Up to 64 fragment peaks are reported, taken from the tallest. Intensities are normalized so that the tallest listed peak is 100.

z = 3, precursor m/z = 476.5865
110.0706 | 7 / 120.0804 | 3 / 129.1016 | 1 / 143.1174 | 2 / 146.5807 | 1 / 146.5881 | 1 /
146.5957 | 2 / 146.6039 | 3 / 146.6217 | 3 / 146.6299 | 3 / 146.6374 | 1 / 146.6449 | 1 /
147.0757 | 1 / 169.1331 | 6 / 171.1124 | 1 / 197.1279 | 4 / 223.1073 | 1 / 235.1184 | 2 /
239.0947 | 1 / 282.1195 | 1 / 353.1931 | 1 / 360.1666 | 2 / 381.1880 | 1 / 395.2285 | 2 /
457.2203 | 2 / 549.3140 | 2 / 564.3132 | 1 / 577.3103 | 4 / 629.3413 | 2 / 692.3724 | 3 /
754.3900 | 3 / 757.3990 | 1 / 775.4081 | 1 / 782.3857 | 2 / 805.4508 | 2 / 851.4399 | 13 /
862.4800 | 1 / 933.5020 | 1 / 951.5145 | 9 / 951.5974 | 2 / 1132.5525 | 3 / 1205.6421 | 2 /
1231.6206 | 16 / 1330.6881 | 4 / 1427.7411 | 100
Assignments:
y(2) 223.1073
y(3) 360.1666
y(4) 457.2203
y(7) 754.3900
y(8) 851.4399
y(11) 1132.5525
y(12) 1231.6206
y(13) 1330.6881
b(2) 197.1279
b(6) 577.3103
b(12) 1205.6421
a(2) 169.1331
a(6) 549.3140
precursor 1427.7411
internal SGH 282.1195
internal VSGH 381.1880
internal PPIS 395.2285
internal PPISPH 629.3413
Imm-H 110.0706
Imm-F 120.0804
Peptide candidates:
#1 PVVSGHPPISPHFG, probability 0.99
Mods: none; Chemical formula: C67H98N18O17; Monoisotopic mass: 1426.7357 Da; Precursor error: +1.4 ppm; Share of listed intensity explained: 78%; Cleavages seen: 8 of 13; Source protein: Desmoglein-1 (DSG1, Q02413); Protein positions: 791-804

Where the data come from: The sample was prepared from Homo sapiens. Conditions of this sample: run type: fraction series; strain: SK-N-MC expressing HLA-A*02:01; material: cells; health: Ewing sarcoma; treatment: untreated; extract: HLA class I peptides (bb7.2 immunoprecipitation); fraction: 2. These peptides were analyzed without prior protease digestion. The experiment used Orbitrap Fusion as its mass spectrometer.